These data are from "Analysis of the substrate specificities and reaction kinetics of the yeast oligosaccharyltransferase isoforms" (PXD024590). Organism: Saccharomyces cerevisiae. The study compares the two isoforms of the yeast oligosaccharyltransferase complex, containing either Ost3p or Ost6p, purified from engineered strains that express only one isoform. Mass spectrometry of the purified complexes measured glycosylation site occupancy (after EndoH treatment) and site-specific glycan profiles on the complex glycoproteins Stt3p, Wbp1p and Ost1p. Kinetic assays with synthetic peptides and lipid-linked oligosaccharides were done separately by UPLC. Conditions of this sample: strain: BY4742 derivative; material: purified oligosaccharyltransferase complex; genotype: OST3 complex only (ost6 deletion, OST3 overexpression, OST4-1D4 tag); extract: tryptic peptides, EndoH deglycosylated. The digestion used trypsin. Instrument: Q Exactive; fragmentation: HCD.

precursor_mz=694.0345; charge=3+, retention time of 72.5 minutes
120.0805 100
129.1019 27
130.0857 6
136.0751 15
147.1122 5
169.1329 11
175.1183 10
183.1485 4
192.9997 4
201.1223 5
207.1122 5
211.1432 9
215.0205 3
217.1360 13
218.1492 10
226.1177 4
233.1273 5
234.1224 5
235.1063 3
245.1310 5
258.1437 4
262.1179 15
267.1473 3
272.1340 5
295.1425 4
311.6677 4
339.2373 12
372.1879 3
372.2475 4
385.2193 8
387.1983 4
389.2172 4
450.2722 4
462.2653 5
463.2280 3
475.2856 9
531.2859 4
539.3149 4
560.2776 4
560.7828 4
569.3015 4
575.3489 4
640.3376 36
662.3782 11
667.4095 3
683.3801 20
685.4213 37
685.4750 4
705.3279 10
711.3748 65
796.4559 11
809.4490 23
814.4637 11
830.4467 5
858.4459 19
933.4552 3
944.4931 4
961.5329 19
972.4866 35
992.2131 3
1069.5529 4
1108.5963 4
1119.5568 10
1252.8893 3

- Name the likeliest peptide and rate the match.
  RDIPSAAFNFFEPIKEAK, probability 99%

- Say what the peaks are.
  147.1122 [y1], 218.1492 [y2], 475.2856 [y4], 685.4213 [y6], 814.4637 [y7], 961.5329 [y8], 1108.5963 [y9], 272.1340 [b2], 385.2193 [b3], 569.3015 [b5], 640.3376 [b6], 711.3748 [b7], 858.4459 [b8], 972.4866 [b9], 1119.5568 [b10], 560.2776 [b10++], 129.1019 [y1-H2O], 130.0857 [y1-NH3], 201.1223 [y2-NH3], 667.4095 [y6-H2O], 796.4559 [y7-H2O], 233.1273 [b4-NH3++], 311.6677 [b6-H2O++], 683.3801 [a7], 830.4467 [a8], 944.4931 [a9], 183.1485 [int(IP-CO)], 211.1432 [int(IP)], 234.1224 [int(FN-CO)], 258.1437 [int(KE)], 262.1179 [int(FN)], 267.1473 [int(FF-CO)], 295.1425 [int(FF)], 339.2373 [int(PIK)], 539.3149 [int(PIKEA)], 120.0805 [imm F], 560.7828 [b10++ isotope]